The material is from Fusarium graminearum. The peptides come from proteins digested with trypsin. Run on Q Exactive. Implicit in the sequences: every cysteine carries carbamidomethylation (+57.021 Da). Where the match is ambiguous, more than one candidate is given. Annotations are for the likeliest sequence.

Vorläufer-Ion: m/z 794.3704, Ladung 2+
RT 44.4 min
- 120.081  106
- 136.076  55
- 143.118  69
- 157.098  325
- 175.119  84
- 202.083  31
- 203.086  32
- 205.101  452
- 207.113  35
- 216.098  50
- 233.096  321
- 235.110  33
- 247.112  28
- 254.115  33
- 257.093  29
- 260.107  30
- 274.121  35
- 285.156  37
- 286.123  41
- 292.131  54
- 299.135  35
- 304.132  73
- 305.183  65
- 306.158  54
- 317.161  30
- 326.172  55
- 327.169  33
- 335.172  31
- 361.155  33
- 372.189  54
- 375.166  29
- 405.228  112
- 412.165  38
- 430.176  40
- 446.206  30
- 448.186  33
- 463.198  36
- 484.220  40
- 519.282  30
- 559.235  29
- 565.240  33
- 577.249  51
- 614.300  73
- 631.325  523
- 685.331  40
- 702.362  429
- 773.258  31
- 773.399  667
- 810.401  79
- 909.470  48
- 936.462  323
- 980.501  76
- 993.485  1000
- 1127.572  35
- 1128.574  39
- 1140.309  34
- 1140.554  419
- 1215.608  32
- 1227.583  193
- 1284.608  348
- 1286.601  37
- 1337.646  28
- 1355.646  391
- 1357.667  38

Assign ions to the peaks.
175.119 [y1 +R] | 306.158 [y2 +M] | 405.228 [y3 +V] | 631.325 [y5 +PE] | 702.362 [y6 +A] | 773.399 [y7 +A] | 936.462 [y8 +Y] | 993.485 [y9 +G] | 1140.554 [y10 +F] | 1227.583 [y11 +S] | 614.300 [y11++] | 1284.608 [y12 +G] | 1355.646 [y13 +A] | 233.096 [b2 +TM] | 304.132 [b3 +A] | 361.155 [b4 +G] | 448.186 [b5 +S] | 685.331 [y6-NH3] | 1337.646 [y13-H2O] | 286.123 [b3-H2O] | 430.176 [b5-H2O] | 577.249 [b6-H2O] | 205.101 [a2] | 203.086 [int. MA] | 207.113 [int. SF-CO] | 216.098 [int. AGS] | 235.110 [int. SF] | 260.107 [int. MAG] | 274.121 [int. GSF-H2O] | 292.131 [int. GSF] | 326.172 [int. PEV] | 120.081 [Imm-F] | 136.076 [Imm-Y]

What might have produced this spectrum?
TMAGSFGYAAPEVMR (99%)
Likely interfering peptide: GINSSFAVYQDVTGK, charge 2, m/z 793.40; its peaks: 285.156 [b3] | 305.183 [y3] | 372.189 [b4] | 519.282 [y5] | 810.401 [y7] | 909.470 [y8] | 980.501 [y9] | 1127.572 [y10]